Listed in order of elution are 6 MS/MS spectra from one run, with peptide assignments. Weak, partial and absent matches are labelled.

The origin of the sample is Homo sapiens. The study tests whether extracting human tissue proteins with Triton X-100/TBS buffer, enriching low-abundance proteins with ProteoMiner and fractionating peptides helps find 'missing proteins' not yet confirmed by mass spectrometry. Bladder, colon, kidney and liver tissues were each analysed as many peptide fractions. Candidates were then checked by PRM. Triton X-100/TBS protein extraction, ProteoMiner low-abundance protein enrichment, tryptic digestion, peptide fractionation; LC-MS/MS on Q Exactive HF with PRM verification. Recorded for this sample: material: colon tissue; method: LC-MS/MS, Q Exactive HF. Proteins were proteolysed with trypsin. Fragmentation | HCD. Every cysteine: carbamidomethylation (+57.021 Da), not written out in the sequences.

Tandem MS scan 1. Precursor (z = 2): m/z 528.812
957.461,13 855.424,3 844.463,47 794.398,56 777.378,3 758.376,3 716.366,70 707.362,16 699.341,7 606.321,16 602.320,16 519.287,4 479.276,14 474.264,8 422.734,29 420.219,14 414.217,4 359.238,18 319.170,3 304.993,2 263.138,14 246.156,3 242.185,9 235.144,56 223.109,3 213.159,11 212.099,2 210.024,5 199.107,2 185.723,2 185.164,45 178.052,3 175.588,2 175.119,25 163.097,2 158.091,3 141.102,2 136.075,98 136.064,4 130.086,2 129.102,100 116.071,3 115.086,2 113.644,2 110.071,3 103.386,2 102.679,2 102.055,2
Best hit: VLKNQDLAR [almost certain]
Molecular formula: C45H81N15O14
Source protein: Eosinophil peroxidase (EPX, P11678)
Taxon: Homo sapiens
Order not shown by the fragments: none
Assignments:
716.366: y_6+
844.463: y_7+
185.164: a_2+
422.734: y_7++
175.119: y_1+
359.238: y_3+
602.320: y_5+
479.276: y_8++
213.159: b_2+
474.264: y_4+
699.341: y_6-NH3+
414.217: y_7-NH3++
246.156: y_2+
158.091: y_1-NH3+

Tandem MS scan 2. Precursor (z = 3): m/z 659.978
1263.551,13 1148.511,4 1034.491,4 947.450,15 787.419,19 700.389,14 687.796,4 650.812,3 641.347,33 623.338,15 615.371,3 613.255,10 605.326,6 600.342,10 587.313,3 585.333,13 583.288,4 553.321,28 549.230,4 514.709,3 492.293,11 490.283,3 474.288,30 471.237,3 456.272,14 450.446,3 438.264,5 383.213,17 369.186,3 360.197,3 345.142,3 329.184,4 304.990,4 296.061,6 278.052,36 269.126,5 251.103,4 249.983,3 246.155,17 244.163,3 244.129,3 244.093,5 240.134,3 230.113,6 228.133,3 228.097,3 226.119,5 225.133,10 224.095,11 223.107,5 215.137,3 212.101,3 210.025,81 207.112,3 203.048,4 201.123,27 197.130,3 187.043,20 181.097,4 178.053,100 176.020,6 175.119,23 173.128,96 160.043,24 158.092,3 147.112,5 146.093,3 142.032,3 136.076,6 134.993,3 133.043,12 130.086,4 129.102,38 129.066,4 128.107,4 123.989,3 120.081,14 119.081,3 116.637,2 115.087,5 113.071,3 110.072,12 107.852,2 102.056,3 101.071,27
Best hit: TVQ(deam)RTQDNSCSFGLHAR [more likely than not]; or TVQRTQ(deam)DNSCSFGLHAR [less likely]
The peaks do not settle the modification site.
Source protein: Suppressor of tumorigenicity 14 protein (ST14, Q9Y5Y6)
Taxon: Homo sapiens
Assignments (best match):
173.128: a_2+
553.321: y_5+
101.071: imm. Q
201.123: b_2+
175.119: y_1+
787.419: y_7+
383.213: y_3+
246.155: y_2+
947.450: y_8+
120.081: imm. F
700.389: y_6+
1263.551: y_11+
110.072: imm. H
133.043: imm. C(cam)
1148.511: y_10+
1034.491: y_9+
687.796: y_12-NH3++
345.142: int. TQD
158.092: y_1-NH3+
587.313: b_5+

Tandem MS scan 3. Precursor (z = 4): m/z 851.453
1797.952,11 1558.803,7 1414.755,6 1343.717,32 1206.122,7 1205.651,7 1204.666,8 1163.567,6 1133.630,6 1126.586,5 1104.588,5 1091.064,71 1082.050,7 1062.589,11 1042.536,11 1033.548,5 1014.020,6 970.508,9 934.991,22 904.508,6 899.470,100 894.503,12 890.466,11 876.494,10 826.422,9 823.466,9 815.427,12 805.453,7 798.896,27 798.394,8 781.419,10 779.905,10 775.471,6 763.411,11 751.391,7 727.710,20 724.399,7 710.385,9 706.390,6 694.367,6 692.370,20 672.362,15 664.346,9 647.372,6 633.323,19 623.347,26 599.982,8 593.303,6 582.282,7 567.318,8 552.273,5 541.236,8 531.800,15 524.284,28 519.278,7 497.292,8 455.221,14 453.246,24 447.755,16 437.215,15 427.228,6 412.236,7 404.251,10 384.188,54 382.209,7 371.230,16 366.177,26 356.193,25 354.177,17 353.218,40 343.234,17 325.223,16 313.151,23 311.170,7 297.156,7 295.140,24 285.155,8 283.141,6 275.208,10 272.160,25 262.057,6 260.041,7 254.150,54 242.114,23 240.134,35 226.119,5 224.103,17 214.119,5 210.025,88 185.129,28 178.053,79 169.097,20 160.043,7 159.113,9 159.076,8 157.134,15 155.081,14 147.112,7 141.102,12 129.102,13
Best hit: LASVPAGGAVAVSAAPGSAAPAAGSAPAAAEEKKDEKK [almost certain]
Molecular formula: C146H244N42O51
Source protein: Large ribosomal subunit protein P2 (RPLP2, P05387)
Taxon: Homo sapiens
Order not shown by the fragments: L1-A2, P5-A9, V12-A14, P21-A22, P27-A29
Assignments:
899.470: y_18++
1091.064: y_23++
254.150: b_3-H2O+
384.188: int. PGSAA
353.218: b_4-H2O+
240.134: int. AAP
1343.717: y_12+
185.129: b_2+
272.160: b_3+
453.246: int. PAGGAV
313.151: int. APGS
242.114: int. PGS
934.991: y_19++
727.710: y_23+++
169.097: int. PA
224.103: int. PGS-H2O
343.234: a_4+
354.177: int. PAGGA
371.230: b_4+
157.134: a_2+
672.362: y_12++
155.081: int. PG
129.102: y_1-H2O+
815.427: y_16++
141.102: int. PA-CO
894.503: b_11+
1042.536: y_22++
890.466: y_18-H2O++
1062.589: b_13-H2O+
404.251: y_3+
275.208: y_2+
779.905: y_15++
876.494: b_11-H2O+
823.466: b_10+
970.508: y_20++
599.982: y_18+++
285.155: int. GGAV
159.076: int. AS
1204.666: b_15-H2O+
751.391: y_14++
519.278: y_4+
1082.050: y_23-H2O++
311.170: int. AAPA
805.453: b_10-H2O+
1558.803: y_15+
147.112: y_1+
297.156: int. AAPG
724.399: b_9+
283.141: int. PAGG
775.471: y_6+
1014.020: y_21++
647.372: y_5+
706.390: b_9-H2O+
1414.755: y_13+
1133.630: b_14-H2O+
904.508: y_7+
214.119: int. AAA
226.119: int. PAG
1126.586: y_24++
1033.548: y_8+
1104.588: y_9+

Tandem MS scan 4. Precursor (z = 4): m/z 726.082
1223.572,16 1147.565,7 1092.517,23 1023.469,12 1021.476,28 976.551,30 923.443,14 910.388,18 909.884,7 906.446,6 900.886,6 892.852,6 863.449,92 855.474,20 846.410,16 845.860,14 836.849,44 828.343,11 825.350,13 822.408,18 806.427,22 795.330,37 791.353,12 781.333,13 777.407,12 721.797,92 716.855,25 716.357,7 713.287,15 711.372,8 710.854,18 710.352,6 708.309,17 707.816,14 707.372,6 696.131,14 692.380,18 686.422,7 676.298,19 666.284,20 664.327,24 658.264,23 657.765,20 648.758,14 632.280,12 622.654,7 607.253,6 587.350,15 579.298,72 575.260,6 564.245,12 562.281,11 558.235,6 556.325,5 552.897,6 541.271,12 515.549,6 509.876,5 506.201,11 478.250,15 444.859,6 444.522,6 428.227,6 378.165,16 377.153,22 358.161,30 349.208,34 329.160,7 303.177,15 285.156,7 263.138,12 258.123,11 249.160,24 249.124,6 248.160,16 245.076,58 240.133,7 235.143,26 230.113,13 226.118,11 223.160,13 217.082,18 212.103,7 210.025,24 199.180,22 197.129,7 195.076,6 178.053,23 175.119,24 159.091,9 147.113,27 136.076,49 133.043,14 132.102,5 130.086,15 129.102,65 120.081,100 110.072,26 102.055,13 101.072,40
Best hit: (ac)-QQHEMCLNHSNQFTQLGNITETTK [highly likely]
Molecular formula: C120H189N37O43S2
Source protein: Coiled-coil and C2 domain-containing protein 1A (CC2D1A, Q6P1N0)
Taxon: Homo sapiens
Order not shown by the fragments: Q1-L16
Assignments:
120.081: imm. F
863.449: y_8+
579.298: y_5+
129.102: y_1-H2O+
101.072: imm. Q
349.208: y_3+
147.113: y_1+
110.072: imm. H
806.427: y_7+
692.380: y_6+
248.160: y_2+
478.250: y_4+
130.086: y_1-NH3+
133.043: imm. C(cam)
102.055: imm. E
285.156: int. LGN

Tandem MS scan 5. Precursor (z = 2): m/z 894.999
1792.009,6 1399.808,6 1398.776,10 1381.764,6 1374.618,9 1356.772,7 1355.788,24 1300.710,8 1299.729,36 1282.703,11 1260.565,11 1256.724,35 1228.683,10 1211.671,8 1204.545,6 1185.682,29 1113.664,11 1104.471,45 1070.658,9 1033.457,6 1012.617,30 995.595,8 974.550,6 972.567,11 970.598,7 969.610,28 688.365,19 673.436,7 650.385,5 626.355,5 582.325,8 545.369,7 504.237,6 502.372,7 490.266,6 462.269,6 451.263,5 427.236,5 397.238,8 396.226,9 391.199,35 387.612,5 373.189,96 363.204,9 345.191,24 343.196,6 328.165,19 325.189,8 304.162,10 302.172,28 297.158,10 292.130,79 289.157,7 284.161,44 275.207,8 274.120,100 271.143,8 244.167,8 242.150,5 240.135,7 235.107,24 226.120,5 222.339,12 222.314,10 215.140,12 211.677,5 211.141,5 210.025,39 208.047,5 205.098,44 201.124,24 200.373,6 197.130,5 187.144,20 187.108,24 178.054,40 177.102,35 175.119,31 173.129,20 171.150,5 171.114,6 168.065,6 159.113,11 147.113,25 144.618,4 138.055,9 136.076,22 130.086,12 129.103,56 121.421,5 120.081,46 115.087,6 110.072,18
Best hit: GFSVVADTPELQ(deam)RIKK [almost certain]
Molecular formula: C80H133N21O25
Source protein: LIM and SH3 domain protein 1 (LASP1, Q14847)
Taxon: Homo sapiens
Order not shown by the fragments: G1-F2, P9-L11, Q12-I14
Assignments:
274.120: b_3-H2O+
373.189: b_4-H2O+
292.130: b_3+
129.103: y_1-H2O+
120.081: imm. F
205.098: b_2+
1299.729: y_11+
177.102: a_2+
391.199: b_4+
1012.617: y_8+
147.113: y_1+
130.086: y_1-NH3+
1282.703: y_11-NH3+
1113.664: y_9+
1228.683: y_10+
363.204: a_4+
995.595: y_8-NH3+
1211.671: y_10-NH3+
275.207: y_2+
673.436: y_5+
1381.764: y_12-NH3+
462.269: a_5+
490.266: b_5+

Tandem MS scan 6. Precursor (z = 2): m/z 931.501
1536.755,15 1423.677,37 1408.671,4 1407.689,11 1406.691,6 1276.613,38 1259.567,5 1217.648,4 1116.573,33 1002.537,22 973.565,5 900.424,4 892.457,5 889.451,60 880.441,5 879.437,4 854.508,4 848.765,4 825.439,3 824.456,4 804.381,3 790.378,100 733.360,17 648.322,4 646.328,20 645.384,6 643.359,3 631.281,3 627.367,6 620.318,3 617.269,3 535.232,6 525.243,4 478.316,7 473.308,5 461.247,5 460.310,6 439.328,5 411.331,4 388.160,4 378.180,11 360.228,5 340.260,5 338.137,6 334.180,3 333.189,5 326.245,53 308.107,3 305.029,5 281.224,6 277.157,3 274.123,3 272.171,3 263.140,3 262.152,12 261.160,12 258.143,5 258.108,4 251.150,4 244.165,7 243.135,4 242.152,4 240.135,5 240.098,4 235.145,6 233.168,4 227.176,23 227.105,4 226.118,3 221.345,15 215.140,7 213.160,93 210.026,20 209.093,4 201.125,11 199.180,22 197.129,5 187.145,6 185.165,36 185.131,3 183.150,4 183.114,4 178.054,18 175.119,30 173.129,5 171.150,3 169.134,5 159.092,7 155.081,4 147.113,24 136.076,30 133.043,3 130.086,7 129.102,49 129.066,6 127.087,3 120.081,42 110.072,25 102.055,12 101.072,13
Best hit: VLILFCNLVGSGQQASR [almost certain]
Molecular formula: C81H136N24O24S
Source protein: Ubiquitin carboxyl-terminal hydrolase 43 (USP43, Q70EL4)
Taxon: Homo sapiens
Order not shown by the fragments: V1-L2, G12-Q13
Assignments:
790.378: y_8+
213.160: b_2+
889.451: y_9+
326.245: b_3+
120.081: imm. F
1276.613: y_12+
1423.677: y_13+
185.165: a_2+
1116.573: y_11+
175.119: y_1+
227.176: int. LI
199.180: int. LI-CO
1002.537: y_10+
646.328: y_6+
733.360: y_7+
1536.755: y_14+
101.072: imm. Q
262.152: y_2+
261.160: int. LF
535.232: int. LFCN
333.189: y_3+
973.565: b_8+
461.247: y_4+
439.328: b_4+
340.260: int. LIL
411.331: a_4+
308.107: int. FC
133.043: imm. C(cam)